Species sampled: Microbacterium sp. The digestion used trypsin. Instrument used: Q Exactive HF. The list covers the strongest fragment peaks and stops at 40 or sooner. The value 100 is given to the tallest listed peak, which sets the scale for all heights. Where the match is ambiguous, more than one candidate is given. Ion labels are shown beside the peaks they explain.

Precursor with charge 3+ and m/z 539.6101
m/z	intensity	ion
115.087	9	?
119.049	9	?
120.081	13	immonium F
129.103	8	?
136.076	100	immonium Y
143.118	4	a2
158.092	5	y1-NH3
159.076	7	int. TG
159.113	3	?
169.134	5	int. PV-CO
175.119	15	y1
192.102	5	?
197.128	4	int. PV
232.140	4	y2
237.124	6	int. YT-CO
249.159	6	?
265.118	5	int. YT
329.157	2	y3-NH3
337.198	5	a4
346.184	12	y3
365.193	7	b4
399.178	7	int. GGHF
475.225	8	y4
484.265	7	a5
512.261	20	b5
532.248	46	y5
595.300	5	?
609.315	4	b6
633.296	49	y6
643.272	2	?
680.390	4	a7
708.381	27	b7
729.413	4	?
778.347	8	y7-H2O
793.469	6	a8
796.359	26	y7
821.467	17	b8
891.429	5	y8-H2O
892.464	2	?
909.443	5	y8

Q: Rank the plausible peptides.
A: LGGHFPVLYTGENGR
Confidence: firm, 99%
Other contenders: none